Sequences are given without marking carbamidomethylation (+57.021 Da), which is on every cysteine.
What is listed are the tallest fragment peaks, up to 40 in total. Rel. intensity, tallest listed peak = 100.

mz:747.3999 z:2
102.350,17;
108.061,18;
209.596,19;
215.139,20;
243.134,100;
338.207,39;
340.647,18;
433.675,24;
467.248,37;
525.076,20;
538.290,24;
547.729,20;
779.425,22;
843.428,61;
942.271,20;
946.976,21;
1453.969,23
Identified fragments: 843.43: y7, 338.21: b3, 467.25: b4, 538.29: b5, 779.43: y7-CH4SO
Shortlist: {"[Gln->pyro-Glu]-QLLEAITTLM[Oxidation]FSK": "90%"}
Modifications: cyclisation to pyroglutamate on the N-terminus and oxidation on M10
Formula: C68H112N14O21S
Monoisotopic mass: 1492.7847 Da
Error: +0.4 ppm
Backbone bonds with an ion: 4 of 12
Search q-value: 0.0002
Protein match: Post-transcriptional regulator MKT1 (MKT1, Q587E3)
Order taken from the database: Q1-L3, T7-K13

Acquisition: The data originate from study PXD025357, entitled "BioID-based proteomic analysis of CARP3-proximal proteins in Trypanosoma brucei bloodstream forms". This one is from Trypanosoma brucei. Sample details: material: cells; time: bloodstream form. Proteins were digested with trypsin. The mass spectrometer used for acquisition was Q Exactive. Peaks come from MaxQuant's processed lists, in which most multiply charged fragments are given as 1+.